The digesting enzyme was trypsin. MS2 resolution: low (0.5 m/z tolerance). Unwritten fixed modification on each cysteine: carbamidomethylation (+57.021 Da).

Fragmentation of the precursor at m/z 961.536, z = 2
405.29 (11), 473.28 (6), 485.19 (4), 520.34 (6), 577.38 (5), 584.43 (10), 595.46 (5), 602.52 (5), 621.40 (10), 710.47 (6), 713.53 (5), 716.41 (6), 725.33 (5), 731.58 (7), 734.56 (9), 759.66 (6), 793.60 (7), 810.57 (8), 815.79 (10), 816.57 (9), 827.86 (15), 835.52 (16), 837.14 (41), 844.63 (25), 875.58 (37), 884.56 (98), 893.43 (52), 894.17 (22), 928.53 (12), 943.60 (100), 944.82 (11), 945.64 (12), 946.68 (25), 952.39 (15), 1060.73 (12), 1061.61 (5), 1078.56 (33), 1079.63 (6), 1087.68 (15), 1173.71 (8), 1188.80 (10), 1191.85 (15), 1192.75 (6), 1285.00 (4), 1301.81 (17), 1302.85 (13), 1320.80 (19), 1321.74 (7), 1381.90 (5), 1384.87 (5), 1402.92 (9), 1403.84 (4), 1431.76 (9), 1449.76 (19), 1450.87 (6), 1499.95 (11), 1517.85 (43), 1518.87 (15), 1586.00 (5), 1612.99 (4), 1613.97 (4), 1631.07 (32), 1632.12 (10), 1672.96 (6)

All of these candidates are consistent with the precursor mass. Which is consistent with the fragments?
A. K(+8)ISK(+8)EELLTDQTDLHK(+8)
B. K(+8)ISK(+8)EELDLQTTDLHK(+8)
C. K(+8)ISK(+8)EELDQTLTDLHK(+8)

(C)
b and y ions matched in the spectrum: 25 for A, 24 for B and 28 for C.

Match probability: 0.99
Peak identities: 405.29: y3 +LHK(+8) | 520.34: y4 +D | 621.40: y5 +T | 734.56: y6 +L | 835.52: y7 +T | 1078.56: y9 +DQ | 1191.85: y10 +L | 1320.80: y11 +E | 1449.76: y12 +E | 1586.00: y13 +K(+8) | 793.60: y13++ | 1672.96: y14 +S | 837.14: y14++ | 893.43: y15++ +I | 602.52: b5 | 731.58: b6 +E | 844.63: b7 +L | 1087.68: b9 +DQ | 1188.80: b10 +T | 1301.81: b11 +L | 1402.92: b12 +T | 1517.85: b13 +D | 759.66: b13++ | 1631.07: b14 +L | 945.64: y8-H2O | 946.68: y8-NH3 | 1173.71: y10-H2O | 1431.76: y12-H2O | 584.43: b5-H2O | 713.53: b6-H2O | 1384.87: b12-H2O | 1499.95: b13-H2O | 1612.99: b14-H2O | 875.58: b15-H2O++ | 884.56: b15++ or y15-H2O++ | 952.39: prec-H2O++ | 1079.63: y9 isotope | 1192.75: y10 isotope | 1302.85: b11 isotope | 1321.74: y11 isotope | 1403.84: b12 isotope | 1450.87: y12 isotope | 1518.87: b13 isotope | 1632.12: b14 isotope